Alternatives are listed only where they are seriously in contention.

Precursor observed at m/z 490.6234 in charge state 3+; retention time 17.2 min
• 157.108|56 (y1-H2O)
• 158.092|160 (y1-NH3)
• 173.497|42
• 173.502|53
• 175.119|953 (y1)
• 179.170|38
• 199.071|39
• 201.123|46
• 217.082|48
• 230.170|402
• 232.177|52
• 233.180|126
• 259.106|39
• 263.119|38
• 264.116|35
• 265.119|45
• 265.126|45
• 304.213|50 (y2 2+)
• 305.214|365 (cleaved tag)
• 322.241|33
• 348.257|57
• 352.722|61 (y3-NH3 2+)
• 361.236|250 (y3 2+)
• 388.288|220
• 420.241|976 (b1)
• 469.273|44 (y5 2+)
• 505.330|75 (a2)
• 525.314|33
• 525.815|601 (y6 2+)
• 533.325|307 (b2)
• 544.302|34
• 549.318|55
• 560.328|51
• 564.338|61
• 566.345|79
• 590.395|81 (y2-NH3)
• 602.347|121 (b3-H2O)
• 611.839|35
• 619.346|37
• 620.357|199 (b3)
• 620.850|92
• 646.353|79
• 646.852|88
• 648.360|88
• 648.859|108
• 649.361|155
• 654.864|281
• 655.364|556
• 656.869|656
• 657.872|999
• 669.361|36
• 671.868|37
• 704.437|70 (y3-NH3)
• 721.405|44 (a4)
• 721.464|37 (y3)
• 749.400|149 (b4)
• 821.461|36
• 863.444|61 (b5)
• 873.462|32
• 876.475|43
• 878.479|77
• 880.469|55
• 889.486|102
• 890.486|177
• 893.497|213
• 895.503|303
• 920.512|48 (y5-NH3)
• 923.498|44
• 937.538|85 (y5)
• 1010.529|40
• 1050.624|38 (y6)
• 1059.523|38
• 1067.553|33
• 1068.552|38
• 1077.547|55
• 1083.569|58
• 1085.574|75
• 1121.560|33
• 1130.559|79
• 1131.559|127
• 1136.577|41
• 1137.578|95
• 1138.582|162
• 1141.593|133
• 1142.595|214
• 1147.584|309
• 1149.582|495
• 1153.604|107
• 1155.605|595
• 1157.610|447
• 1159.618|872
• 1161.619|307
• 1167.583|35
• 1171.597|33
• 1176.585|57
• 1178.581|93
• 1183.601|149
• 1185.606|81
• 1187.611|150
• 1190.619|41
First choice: [+304.2071]-DISENK[+304.2071]R (prob. 0.99)
Mods: a TMTpro tag on the N-terminus and a TMTpro tag on K6
Chemical formula: C50[13C]14H110N14[15N]4O20
Monoisotopic mass: 1468.8495 Da
Error: -0.8 ppm
Explained intensity: 31%
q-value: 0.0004
Measured neutral mass: 1468.848 Da

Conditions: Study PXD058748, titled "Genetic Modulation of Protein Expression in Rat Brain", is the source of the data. Organism(s): Rattus norvegicus. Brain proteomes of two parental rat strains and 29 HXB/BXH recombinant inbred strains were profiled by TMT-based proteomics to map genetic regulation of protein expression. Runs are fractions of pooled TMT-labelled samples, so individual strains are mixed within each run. Sample details: material: whole brain. Proteins were proteolysed with trypsin. Recorded with HCD fragmentation (instrument: Orbitrap Fusion).